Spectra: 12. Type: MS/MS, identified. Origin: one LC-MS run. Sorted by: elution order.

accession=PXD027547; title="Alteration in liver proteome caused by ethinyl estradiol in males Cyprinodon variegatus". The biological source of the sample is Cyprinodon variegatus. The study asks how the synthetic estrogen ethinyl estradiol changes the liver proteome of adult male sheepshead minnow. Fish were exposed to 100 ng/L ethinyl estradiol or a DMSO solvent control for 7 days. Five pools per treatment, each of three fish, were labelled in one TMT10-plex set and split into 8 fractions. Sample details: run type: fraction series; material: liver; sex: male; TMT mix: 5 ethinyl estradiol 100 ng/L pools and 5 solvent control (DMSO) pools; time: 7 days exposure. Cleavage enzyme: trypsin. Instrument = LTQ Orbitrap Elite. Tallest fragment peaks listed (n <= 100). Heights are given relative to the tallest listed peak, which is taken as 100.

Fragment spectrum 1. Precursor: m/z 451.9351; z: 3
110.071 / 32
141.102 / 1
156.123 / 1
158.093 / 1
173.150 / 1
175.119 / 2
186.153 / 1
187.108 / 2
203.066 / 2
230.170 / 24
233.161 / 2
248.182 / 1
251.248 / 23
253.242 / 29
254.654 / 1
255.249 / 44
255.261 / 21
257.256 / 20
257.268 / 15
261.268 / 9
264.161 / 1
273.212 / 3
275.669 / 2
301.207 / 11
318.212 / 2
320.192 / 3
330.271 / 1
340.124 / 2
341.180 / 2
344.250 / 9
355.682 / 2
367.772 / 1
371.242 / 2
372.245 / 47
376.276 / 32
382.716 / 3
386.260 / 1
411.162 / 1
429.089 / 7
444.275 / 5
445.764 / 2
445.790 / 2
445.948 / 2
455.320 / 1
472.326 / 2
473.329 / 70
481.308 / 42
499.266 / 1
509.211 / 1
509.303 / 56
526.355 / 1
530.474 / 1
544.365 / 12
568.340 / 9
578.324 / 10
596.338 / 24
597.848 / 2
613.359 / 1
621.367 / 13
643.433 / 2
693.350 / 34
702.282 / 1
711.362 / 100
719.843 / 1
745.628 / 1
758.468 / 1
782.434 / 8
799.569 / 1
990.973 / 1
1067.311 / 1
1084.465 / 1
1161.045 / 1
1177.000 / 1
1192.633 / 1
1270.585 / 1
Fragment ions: immonium H at 110.071, int(SD) at 203.066, whole tag at 230.170, a1 at 273.212, b1 at 301.207, int(HSD) at 340.124, a2 at 344.250, b2 at 372.245, y1 at 376.276, int(AHSD) at 411.162, y2-18 at 455.320, y2 at 473.329, a3 at 481.308, b3 at 509.303, y3-18 at 526.355, y3 at 544.365, a4 at 568.340, b4-18 at 578.324, b4 at 596.338, y4 at 643.433, b5-18 at 693.350, b5 at 711.362, y5 at 758.468
ID: (+229.16)-AAHSDVAPK(+229.16)
Confidence: confident, 99%
Molecular formula: C54[13C]8H102N14[15N]2O17 | Theoretical neutral mass: 1352.7818 Da | Bond coverage: 8 of 8

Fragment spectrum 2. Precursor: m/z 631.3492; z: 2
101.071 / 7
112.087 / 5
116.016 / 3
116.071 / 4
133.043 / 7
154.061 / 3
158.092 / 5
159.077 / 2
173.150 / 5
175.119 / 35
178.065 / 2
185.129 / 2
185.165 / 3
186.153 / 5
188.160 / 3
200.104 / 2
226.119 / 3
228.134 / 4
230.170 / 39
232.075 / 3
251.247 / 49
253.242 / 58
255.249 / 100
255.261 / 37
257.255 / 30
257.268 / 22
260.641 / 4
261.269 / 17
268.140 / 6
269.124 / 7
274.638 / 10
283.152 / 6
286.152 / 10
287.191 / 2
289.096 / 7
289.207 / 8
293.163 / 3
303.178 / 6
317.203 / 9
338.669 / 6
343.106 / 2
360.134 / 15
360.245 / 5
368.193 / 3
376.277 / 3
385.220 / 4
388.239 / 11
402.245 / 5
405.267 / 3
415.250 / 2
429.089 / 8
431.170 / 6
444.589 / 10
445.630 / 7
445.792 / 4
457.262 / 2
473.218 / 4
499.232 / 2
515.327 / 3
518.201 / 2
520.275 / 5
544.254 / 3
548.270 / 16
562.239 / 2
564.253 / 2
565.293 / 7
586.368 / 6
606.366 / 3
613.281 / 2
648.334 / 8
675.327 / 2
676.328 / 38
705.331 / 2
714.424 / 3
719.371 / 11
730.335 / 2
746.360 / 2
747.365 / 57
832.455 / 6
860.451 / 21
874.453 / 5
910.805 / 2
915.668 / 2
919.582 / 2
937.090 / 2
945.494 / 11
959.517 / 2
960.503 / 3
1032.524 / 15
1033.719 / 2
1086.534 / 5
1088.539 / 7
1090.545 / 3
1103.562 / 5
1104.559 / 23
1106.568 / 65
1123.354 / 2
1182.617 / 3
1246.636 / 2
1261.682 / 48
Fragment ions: immonium Q at 101.071, immonium R-17 at 112.087, immonium C(cam) at 133.043, y1-17 at 158.092, y1 at 175.119, whole tag at 230.170, y2-17 at 286.152, a1 at 289.207, y2 at 303.178, b1 at 317.203, int(AC(+57.02)Q) at 360.134, a2 at 360.245, y3-17 at 385.220, b2 at 388.239, y3 at 402.245, int(AC(+57.02)QA) at 431.170, int(C(+57.02)QAL) at 473.218, y4 at 515.327, a3 at 520.275, b3 at 548.270, y5 at 586.368, a4 at 648.334, b4 at 676.328, y6 at 714.424, a5 at 719.371, b5-17 at 730.335, b5 at 747.365, a6 at 832.455, b6 at 860.451, y7 at 874.453, y8 at 945.494, b7 at 959.517, prec at 1261.682
ID: (+229.16)-SAC(+57.02)QALVQR
Confidence: confident, 99%
Molecular formula: C49[13C]4H93N16[15N]O16S | Theoretical neutral mass: 1260.6811 Da | Bond coverage: 8 of 8

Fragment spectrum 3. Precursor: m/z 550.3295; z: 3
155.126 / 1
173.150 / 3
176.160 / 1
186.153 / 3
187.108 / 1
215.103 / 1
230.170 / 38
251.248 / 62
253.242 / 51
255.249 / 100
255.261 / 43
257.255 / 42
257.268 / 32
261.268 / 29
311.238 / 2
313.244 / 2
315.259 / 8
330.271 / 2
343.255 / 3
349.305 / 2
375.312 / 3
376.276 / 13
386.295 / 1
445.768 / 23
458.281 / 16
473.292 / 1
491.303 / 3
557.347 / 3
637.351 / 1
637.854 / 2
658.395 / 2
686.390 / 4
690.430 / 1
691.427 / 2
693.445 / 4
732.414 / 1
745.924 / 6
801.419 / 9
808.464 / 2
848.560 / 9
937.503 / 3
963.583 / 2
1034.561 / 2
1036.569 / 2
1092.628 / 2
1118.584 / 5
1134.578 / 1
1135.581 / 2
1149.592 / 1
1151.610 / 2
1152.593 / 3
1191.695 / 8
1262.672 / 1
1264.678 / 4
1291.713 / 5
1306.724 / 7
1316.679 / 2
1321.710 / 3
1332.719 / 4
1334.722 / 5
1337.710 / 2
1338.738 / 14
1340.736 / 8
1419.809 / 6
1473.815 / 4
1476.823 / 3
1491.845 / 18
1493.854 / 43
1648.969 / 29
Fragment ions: whole tag at 230.170, a1 at 315.259, b1 at 343.255, y1 at 376.276, b2 at 458.281, y2-18 at 473.292, y2 at 491.303, b3 at 557.347, b7^2 at 637.351, a4 at 658.395, b4 at 686.390, b5 at 801.419, y3 at 848.560, y4 at 963.583, y5 at 1092.628, y6 at 1191.695, y7 at 1306.724, prec at 1648.969
ID: (+229.16)-LDVEDK(+229.16)DK(+229.16)
Confidence: fairly confident, 90%
Molecular formula: C64[13C]12H128N13[15N]3O23 | Theoretical neutral mass: 1647.9652 Da | Bond coverage: 7 of 7

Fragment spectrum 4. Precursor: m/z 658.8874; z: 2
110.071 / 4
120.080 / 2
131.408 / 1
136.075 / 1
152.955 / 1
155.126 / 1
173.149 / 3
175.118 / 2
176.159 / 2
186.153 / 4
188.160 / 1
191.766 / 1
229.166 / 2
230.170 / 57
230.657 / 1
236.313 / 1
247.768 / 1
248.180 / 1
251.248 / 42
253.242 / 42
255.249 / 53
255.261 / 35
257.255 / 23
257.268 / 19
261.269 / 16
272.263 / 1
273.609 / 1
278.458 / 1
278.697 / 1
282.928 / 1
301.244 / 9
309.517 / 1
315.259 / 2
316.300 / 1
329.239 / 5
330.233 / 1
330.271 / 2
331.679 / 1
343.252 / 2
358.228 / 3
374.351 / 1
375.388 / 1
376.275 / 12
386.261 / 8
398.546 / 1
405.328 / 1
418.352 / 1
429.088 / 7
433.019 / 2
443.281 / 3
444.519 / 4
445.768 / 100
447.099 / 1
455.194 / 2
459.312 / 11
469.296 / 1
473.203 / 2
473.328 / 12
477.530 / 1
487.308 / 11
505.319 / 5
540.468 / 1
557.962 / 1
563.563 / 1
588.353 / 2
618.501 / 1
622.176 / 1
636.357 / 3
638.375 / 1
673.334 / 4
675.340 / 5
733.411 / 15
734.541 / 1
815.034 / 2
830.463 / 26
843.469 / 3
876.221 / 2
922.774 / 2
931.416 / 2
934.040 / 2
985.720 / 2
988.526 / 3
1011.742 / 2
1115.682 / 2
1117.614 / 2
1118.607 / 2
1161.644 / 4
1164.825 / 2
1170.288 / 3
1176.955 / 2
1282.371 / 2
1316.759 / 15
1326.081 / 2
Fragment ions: whole tag at 230.170, a1 at 301.244, b1 at 329.239, y1 at 376.275, b2 at 386.261, a3 at 459.312, b3-18 at 469.296, b3 at 487.308, y2 at 505.319, y3 at 636.357, y4 at 733.411, y5 at 830.463, y7 at 988.526, prec at 1316.759
ID: (+229.16)-VGTPPMEK(+229.16)
Confidence: confident, 99%
Molecular formula: C53[13C]8H103N11[15N]2O16S | Theoretical neutral mass: 1315.7576 Da | Bond coverage: 7 of 7

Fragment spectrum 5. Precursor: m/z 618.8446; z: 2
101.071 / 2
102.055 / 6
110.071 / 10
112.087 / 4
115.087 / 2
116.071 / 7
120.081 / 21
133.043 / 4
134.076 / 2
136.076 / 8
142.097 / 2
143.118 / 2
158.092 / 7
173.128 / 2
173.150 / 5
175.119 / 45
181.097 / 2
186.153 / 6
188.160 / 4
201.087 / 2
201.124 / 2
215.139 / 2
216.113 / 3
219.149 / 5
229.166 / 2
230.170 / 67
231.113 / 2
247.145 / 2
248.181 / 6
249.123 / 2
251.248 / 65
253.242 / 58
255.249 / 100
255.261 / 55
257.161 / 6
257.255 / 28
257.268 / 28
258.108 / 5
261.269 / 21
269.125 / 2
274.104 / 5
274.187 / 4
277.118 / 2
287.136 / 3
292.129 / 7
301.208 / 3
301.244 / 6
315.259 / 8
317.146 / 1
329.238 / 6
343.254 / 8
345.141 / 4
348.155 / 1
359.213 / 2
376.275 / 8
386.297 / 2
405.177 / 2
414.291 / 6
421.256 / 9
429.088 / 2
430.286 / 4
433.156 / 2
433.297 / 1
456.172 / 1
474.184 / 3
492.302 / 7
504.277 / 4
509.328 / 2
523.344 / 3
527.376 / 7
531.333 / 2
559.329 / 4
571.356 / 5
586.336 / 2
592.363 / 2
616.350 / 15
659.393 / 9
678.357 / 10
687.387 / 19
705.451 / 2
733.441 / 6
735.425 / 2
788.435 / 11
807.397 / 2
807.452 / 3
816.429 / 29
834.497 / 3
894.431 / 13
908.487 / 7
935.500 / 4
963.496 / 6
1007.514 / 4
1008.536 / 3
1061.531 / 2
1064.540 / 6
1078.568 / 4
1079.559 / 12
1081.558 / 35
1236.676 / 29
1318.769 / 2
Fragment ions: immonium E at 102.055, immonium R-17 at 112.087, immonium F at 120.081, y1-17 at 158.092, y1 at 175.119, whole tag at 230.170, y2-17 at 257.161, int(EGA) at 258.108, int(SEG) at 274.104, y2 at 274.187, a1 at 315.259, b1 at 343.254, int(SEGA) at 345.141, int(AEF) at 348.155, int(GAEF) at 405.177, y3 at 421.256, b2 at 430.286, a3 at 531.333, b3 at 559.329, b4 at 616.350, a5 at 659.393, y6 at 678.357, b5 at 687.387, a6 at 788.435, y7 at 807.397, b6 at 816.429, y8 at 894.431, a7 at 935.500, b7 at 963.496, prec at 1236.676
ID: (+229.16)-LSEGAEFVR
Confidence: confident, 99%
Molecular formula: C52[13C]4H90N13[15N]O17 | Theoretical neutral mass: 1235.6713 Da | Bond coverage: 8 of 8

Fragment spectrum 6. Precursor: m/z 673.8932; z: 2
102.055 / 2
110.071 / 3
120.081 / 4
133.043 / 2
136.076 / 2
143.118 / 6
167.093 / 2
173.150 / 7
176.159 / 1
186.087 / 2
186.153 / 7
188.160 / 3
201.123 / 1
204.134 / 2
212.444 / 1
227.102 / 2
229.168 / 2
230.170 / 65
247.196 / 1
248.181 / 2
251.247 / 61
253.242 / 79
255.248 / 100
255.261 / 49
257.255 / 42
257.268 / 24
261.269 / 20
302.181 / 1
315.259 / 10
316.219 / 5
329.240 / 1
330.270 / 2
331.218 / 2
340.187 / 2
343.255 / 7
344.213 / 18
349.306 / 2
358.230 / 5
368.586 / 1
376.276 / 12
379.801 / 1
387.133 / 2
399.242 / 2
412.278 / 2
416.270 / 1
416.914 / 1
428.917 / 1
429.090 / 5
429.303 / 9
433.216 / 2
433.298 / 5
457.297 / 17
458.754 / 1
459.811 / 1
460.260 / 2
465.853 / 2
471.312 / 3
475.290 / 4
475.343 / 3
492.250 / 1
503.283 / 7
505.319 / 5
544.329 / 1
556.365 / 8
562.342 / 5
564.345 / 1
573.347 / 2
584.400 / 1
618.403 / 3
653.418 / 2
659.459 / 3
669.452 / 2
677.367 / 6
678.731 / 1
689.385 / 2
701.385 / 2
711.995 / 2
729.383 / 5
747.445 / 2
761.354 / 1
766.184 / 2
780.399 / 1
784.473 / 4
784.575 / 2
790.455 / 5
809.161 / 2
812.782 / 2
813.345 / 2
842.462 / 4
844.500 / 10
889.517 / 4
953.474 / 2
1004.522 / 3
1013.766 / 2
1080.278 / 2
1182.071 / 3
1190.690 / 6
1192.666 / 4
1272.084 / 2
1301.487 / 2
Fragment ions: immonium E at 102.055, immonium C(cam) at 133.043, whole tag at 230.170, a1 at 315.259, b1 at 343.255, y1 at 376.276, a2 at 475.290, b2 at 503.283, y2 at 505.319, y3 at 618.403, a4 at 701.385, b4 at 729.383, y4 at 747.445, b5 at 842.462, y5 at 844.500, y6 at 1004.522
ID: (+229.16)-IC(+57.02)PEIEK(+229.16)
Confidence: fairly confident, 90%
Molecular formula: C54[13C]8H105N11[15N]2O17S | Theoretical neutral mass: 1345.7681 Da | Bond coverage: 6 of 6
Probably co-isolated: (+229.16)-NIVLDEGK(+229.16) (2+), giving y2 at 433.298, b2 at 457.297, b3 at 556.365, y3 at 562.342, b4 at 669.452, y4 at 677.367, b5 at 784.473, y5 at 790.455, y6 at 889.517

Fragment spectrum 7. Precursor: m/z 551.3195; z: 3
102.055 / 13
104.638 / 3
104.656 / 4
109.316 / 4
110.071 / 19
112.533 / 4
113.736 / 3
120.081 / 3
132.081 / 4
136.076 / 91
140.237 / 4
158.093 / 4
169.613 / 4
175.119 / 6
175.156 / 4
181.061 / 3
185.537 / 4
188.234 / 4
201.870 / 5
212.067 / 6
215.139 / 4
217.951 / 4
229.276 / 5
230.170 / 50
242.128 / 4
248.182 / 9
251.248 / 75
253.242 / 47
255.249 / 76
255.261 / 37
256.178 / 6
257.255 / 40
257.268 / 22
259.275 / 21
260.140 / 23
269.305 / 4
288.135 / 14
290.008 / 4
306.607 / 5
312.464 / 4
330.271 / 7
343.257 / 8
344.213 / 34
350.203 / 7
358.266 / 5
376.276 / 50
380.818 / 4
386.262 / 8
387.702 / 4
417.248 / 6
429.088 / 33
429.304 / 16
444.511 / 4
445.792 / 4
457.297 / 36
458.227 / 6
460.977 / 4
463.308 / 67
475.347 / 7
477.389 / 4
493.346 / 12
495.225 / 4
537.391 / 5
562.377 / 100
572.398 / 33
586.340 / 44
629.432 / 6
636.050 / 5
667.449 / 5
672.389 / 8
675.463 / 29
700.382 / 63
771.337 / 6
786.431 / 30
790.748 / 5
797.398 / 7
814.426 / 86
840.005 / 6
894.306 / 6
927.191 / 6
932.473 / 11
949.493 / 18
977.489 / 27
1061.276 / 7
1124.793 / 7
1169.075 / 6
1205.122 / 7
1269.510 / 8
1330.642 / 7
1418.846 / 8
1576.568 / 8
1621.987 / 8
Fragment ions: immonium E at 102.055, immonium Y at 136.076, whole tag at 230.170, b1 at 344.213, y1-18 at 358.266, y1 at 376.276, a2 at 429.304, b2 at 457.297, y2 at 463.308, y3 at 562.377, b3 at 586.340, a4 at 672.389, y4 at 675.463, b4 at 700.382, a5 at 786.431, b5-17 at 797.398, b5 at 814.426, a6 at 949.493, b6 at 977.489
ID: (+229.16)-NIENNYIVSK(+229.16)
Confidence: confident, 99%
Molecular formula: C68[13C]8H124N16[15N]2O22 | Theoretical neutral mass: 1650.9347 Da | Bond coverage: 9 of 9

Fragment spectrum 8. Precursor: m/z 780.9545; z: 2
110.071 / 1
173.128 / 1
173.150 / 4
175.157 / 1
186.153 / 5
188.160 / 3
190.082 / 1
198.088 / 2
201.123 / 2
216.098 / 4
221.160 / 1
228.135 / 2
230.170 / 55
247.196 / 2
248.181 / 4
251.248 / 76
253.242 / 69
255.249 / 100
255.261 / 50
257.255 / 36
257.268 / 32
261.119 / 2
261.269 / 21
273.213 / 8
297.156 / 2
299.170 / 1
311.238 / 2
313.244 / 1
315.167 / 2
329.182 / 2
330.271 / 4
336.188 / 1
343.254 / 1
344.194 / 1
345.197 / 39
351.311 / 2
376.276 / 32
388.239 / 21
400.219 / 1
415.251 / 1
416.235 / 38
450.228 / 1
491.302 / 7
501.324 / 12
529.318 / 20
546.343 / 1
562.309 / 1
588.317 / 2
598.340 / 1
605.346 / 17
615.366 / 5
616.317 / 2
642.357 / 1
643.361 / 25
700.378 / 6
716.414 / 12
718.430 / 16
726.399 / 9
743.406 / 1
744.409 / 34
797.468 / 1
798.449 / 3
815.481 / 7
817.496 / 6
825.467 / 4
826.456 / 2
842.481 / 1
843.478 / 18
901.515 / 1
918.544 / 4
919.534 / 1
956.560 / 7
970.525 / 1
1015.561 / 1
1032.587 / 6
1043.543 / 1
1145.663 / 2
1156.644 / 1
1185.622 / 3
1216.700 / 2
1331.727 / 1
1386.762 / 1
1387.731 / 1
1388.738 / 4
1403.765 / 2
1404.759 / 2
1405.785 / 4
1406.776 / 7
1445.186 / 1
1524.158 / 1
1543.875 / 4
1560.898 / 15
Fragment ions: whole tag at 230.170, int(NTV-18) at 297.156, int(AIN) at 299.170, int(NTV) at 315.167, int(INT) at 329.182, b1 at 345.197, y1 at 376.276, a2 at 388.239, int(AINT) at 400.219, b2 at 416.235, y2 at 491.302, a3 at 501.324, b3 at 529.318, y3-17 at 588.317, y3 at 605.346, a4 at 615.366, b4 at 643.361, a5 at 716.414, y4 at 718.430, b5-18 at 726.399, b5 at 744.409, a6 at 815.481, y5 at 817.496, b6-18 at 825.467, b6-17 at 826.456, b6 at 843.478, y6-17 at 901.515, y6 at 918.544, b7 at 956.560, y7-17 at 1015.561, y7 at 1032.587, y8 at 1145.663, b9 at 1185.622, y9 at 1216.700, prec at 1560.898
ID: (+229.16)-DAINTVINDK(+229.16)
Confidence: confident, 99%
Molecular formula: C62[13C]8H119N15[15N]2O22 | Theoretical neutral mass: 1559.8925 Da | Bond coverage: 9 of 9

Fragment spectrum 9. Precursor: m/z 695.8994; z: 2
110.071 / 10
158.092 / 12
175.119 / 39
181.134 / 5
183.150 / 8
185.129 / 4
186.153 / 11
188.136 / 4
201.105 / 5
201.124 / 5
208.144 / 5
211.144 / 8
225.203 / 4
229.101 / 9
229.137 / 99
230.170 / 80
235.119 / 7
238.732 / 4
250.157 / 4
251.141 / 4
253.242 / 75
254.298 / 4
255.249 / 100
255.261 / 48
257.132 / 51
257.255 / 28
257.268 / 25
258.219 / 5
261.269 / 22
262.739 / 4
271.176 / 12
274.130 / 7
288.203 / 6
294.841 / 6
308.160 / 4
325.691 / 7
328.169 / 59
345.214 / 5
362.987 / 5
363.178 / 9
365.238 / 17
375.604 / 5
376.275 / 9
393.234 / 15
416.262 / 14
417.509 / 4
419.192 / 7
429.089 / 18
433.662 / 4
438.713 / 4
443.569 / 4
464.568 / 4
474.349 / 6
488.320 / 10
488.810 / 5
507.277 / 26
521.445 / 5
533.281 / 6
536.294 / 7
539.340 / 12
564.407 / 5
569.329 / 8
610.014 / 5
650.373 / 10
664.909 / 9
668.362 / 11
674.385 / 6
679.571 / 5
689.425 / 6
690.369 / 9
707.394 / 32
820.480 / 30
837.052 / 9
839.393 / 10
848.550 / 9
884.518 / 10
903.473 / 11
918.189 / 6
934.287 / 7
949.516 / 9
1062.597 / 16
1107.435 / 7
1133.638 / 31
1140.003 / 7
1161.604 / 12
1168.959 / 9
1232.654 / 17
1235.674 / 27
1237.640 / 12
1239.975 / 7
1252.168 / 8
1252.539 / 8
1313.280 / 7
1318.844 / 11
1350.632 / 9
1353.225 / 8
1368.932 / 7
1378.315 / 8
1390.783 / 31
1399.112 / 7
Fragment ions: y1-17 at 158.092, y1 at 175.119, whole tag at 230.170, y2-17 at 271.176, y2 at 288.203, a1 at 365.238, b1 at 393.234, y4 at 488.320, b2 at 507.277, y6 at 674.385, y8 at 884.518, b6 at 903.473, prec at 1390.783
ID: (+229.16)-YNPIGESILR
Confidence: fairly confident, 90%
Molecular formula: C60[13C]4H104N15[15N]O18 | Theoretical neutral mass: 1389.7819 Da | Bond coverage: 6 of 9

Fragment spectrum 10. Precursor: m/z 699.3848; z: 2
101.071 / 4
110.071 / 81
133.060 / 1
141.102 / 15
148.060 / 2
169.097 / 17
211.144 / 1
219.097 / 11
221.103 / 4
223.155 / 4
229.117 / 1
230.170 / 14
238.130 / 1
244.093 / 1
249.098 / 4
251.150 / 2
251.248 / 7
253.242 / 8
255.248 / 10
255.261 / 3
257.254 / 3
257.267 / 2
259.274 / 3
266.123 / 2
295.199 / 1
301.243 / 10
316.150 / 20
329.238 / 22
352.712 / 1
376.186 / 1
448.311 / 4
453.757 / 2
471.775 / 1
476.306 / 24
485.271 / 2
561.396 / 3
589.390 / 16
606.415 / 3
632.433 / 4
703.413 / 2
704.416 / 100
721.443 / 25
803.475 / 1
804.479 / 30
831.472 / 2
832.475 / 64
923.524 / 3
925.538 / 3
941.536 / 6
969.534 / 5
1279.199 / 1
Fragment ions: immonium Q at 101.071, immonium H at 110.071, int(PA-28) at 141.102, y1 at 148.060, int(PA) at 169.097, int(LP) at 211.144, y2 at 219.097, int(HL-28) at 223.155, int(LD) at 229.117, whole tag at 230.170, int(QH-28) at 238.130, int(DQ) at 244.093, int(HL) at 251.150, int(QH) at 266.123, a1 at 301.243, y3 at 316.150, b1 at 329.238, int(FLD) at 376.186, a2 at 448.311, b2 at 476.306, b6^2 at 485.271, a3 at 561.396, b3 at 589.390, b4 at 704.416, a5 at 804.479, b5 at 832.475, a6 at 941.536, b6 at 969.534
ID: (+229.16)-VFLDQHLPAE
Confidence: confident, 99%
Molecular formula: C62[13C]4H101N14[15N]O18 | Theoretical neutral mass: 1396.7554 Da | Bond coverage: 9 of 9

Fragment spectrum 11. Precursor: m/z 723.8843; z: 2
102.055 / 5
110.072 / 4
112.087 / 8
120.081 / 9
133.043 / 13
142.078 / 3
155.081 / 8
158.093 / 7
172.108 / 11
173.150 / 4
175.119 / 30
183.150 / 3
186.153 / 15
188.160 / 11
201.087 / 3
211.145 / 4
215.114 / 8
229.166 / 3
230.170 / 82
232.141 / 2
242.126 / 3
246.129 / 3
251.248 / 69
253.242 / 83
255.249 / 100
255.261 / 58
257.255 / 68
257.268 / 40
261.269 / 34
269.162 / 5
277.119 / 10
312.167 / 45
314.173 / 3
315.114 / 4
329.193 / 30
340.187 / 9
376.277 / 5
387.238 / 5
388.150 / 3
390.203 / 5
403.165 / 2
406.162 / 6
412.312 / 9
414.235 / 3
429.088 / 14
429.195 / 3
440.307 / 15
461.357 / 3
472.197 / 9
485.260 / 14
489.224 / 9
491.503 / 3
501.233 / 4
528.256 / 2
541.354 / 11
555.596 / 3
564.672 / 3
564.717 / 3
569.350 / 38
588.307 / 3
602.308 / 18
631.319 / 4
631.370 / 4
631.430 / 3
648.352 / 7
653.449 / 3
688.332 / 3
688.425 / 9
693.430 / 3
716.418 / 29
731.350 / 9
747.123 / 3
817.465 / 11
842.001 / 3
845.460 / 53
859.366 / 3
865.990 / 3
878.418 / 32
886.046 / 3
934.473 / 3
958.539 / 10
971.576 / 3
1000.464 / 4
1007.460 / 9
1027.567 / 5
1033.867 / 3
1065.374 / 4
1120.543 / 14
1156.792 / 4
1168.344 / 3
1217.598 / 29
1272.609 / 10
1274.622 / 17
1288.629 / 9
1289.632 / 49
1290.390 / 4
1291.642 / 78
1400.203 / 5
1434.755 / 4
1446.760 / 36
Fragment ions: immonium E at 102.055, immonium R-17 at 112.087, immonium F at 120.081, immonium C(cam) at 133.043, y1-17 at 158.093, y1 at 175.119, y2-17 at 215.114, whole tag at 230.170, y2 at 232.141, y3-17 at 312.167, int(C(+57.02)PG) at 315.114, y3 at 329.193, int(EFE-18) at 388.150, int(LEF) at 390.203, int(ELC(+57.02)) at 403.165, int(EFE) at 406.162, a2 at 412.312, b2 at 440.307, y4-17 at 472.197, y4 at 489.224, a3 at 541.354, b3 at 569.350, y5 at 602.308, a4 at 688.425, b4 at 716.418, y6 at 731.350, a5 at 817.465, b5 at 845.460, y7 at 878.418, b6 at 958.539, y8 at 1007.460, y9 at 1120.543, prec at 1446.760
ID: (+229.16)-PLEFELC(+57.02)PGR
Confidence: confident, 99%
Molecular formula: C62[13C]4H104N15[15N]O18S | Theoretical neutral mass: 1445.7540 Da | Bond coverage: 9 of 9

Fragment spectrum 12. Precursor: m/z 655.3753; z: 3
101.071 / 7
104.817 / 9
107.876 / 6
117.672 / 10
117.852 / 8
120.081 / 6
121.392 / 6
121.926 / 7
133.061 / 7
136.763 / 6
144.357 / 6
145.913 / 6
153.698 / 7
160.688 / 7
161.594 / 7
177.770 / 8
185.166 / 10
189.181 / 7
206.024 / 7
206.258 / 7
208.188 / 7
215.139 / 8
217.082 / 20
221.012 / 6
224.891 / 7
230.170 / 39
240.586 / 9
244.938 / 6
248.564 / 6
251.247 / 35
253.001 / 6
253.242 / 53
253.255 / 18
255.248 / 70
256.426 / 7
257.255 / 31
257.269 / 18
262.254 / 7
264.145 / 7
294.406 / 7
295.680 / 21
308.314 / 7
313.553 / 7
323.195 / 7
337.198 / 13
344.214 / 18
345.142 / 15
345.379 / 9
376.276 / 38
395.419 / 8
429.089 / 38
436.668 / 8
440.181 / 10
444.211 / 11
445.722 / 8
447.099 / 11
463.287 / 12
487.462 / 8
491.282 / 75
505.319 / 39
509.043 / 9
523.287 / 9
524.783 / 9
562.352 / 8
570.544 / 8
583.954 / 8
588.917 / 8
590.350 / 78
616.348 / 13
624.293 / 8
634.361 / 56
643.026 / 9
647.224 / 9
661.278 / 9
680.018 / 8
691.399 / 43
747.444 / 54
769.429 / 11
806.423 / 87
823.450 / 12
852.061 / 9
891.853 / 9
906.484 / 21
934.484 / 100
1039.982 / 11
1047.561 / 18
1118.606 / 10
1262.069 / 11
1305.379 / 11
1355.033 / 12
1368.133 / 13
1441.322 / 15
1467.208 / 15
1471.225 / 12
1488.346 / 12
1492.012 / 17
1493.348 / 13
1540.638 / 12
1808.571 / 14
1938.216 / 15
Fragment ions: immonium Q at 101.071, immonium F at 120.081, whole tag at 230.170, b1 at 344.214, int(TDQ) at 345.142, y1 at 376.276, int(VTDQ) at 444.211, a2 at 463.287, b2 at 491.282, y2 at 505.319, a3 at 562.352, b3 at 590.350, y3-18 at 616.348, y3 at 634.361, b4 at 691.399, y4 at 747.444, b5 at 806.423, a6 at 906.484, b6 at 934.484, b7 at 1047.561, b8 at 1118.606
ID: (+229.16)-NFVTDQLAVLEEK(+229.16)
Confidence: confident, 99%
Molecular formula: C83[13C]8H148N18[15N]2O27 | Theoretical neutral mass: 1963.1032 Da | Bond coverage: 12 of 12